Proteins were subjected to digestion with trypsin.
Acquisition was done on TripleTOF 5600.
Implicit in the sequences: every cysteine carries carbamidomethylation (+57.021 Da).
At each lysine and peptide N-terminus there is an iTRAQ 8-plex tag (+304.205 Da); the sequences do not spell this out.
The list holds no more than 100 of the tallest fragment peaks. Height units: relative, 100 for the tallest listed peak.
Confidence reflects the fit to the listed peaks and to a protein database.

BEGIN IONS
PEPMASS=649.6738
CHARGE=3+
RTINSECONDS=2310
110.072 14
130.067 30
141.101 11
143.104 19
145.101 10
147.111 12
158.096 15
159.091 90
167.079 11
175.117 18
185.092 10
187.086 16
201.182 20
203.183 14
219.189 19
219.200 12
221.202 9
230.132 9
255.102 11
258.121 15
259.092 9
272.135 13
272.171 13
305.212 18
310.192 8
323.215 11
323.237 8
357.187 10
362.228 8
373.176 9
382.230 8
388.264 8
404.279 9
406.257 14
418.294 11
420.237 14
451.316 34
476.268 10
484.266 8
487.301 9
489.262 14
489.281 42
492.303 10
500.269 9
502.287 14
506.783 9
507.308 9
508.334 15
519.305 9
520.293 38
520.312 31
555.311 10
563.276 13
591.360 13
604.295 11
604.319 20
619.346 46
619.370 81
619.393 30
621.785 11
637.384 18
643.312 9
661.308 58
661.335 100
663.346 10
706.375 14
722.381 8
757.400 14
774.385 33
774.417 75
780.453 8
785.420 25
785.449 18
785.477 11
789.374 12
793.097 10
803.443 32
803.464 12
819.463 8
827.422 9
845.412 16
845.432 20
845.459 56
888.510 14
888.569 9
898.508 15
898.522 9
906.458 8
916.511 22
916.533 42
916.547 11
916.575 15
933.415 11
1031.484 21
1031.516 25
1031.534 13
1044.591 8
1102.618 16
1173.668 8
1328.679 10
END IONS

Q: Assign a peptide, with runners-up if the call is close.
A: TNVPSIWAIGDVTNR, probability 0.99

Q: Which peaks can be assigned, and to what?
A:
661.335  y6
159.091  immonium W
619.370  b3
774.417  y7
845.459  y8
489.281  y4
520.312  b2
305.212  whole tag
785.449  b5-H2O
175.117  y1
1102.618  b7
158.096  y1-NH3
502.287  b2-H2O
757.400  y7-NH3
406.257  b1
1031.534  y9
272.135  y2-NH3
591.360  a3
803.464  b5
916.547  b6
604.295  y5
492.303  a2
1328.679  y12
643.312  y6-H2O
827.422  y8-H2O
373.176  y3-NH3
898.522  b6-H2O
484.266  internal-PSIW
1173.668  b8

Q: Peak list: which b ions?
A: b1, b2, b3, b5, b6, b7 and b8.

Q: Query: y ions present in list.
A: y1, y4, y5, y6, y7, y8, y9 and y12.

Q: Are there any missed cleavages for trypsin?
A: Missed cleavages: none.

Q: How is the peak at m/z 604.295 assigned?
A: The peak at m/z 604.295 belongs to y5, i.e. the last 5 residues (DVTNR), charge 1+.